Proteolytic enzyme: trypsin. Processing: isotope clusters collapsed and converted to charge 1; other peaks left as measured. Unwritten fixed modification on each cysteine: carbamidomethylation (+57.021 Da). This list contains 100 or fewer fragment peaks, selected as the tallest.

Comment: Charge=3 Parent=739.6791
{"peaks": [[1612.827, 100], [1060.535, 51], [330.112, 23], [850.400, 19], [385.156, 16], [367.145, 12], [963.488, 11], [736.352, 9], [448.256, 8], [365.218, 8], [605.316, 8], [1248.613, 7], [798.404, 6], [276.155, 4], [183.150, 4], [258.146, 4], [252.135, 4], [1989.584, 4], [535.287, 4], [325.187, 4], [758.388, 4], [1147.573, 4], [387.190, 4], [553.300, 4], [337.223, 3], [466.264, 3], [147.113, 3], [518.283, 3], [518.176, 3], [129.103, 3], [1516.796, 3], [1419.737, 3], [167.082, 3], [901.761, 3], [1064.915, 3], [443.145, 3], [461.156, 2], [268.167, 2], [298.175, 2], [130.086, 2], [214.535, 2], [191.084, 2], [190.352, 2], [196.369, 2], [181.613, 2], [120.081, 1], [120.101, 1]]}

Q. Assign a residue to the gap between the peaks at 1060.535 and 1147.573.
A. The match is serine (S): gap 87.038, residue mass 87.032.

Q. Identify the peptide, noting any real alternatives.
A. (pyro)-QMSMGSPPGLTSPLNMSIEEK
Posterior probability: 99%
Also possible: none

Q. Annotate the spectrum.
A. y15 = 1612.827, y9 = 1060.535, b3 = 330.112, y7 = 850.400, y8 = 963.488, y6 = 736.352, internal-PPGL = 365.218, y5 = 605.316, y11 = 1248.613, y15-NH3^2+ = 798.404, y2 = 276.155, y2-H2O = 258.146, internal-PPG = 252.135, internal-PLN = 325.187, y14^2+ = 758.388, y10 = 1147.573, y3-H2O = 387.190, internal-PPGLTS = 553.300, internal-PPGLT = 466.264, y1 = 147.113, y4 = 518.283, b5 = 518.176, y1-H2O = 129.103, b4-H2O = 443.145, b4 = 461.156, internal-PGL = 268.167, internal-SPL = 298.175, y1-NH3 = 130.086

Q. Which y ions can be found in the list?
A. y1, y2, y4, y5, y6, y7, y8, y9, y10, y11, y14 and y15.

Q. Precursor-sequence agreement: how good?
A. The expected m/z is 739.6794, making the error -0.4 ppm.

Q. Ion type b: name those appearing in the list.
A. b3, b4 and b5.

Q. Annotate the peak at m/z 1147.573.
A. You are looking at y10 at m/z 1147.573, which corresponds to the last 10 residues (SPLNMSIEEK), charge 1+.